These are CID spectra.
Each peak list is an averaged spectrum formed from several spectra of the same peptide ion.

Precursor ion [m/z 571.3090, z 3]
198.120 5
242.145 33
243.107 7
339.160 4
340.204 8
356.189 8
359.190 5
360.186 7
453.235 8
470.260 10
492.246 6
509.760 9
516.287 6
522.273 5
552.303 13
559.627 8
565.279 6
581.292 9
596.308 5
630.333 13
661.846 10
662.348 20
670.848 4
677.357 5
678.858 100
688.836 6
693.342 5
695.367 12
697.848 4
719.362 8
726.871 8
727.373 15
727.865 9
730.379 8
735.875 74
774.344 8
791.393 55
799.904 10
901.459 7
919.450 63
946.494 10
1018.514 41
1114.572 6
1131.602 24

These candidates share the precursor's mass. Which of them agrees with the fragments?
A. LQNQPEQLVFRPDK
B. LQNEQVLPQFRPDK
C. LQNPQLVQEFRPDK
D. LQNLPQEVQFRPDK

Selected: C, LQNPQLVQEFRPDK. Matching b and y ions: 10 for A, 8 for B, 16 for C and 10 for D.

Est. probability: 0.99
What each peak is:
| m/z | ion |
|---|---|
| 242.145 | b2 |
| 243.107 | internal QN |
| 339.160 | b3-NH3 |
| 356.189 | b3 |
| 359.190 | y3 |
| 453.235 | b4 |
| 470.260 | internal LVQE |
| 509.760 | y8^2 |
| 581.292 | b5 |
| 630.333 | y10^2 |
| 662.348 | y5 |
| 677.357 | b11^2 |
| 678.858 | y11^2 |
| 695.367 | internal PQLVQE |
| 726.871 | y12-H2O^2 |
| 727.373 | y12-NH3^2 |
| 727.865 | y12-NH3^2 isotope |
| 735.875 | y12^2 |
| 791.393 | y6 |
| 799.904 | y13^2 |
| 919.450 | y7 |
| 1018.514 | y8 |
| 1114.572 | y9-NH3 |
| 1131.602 | y9 |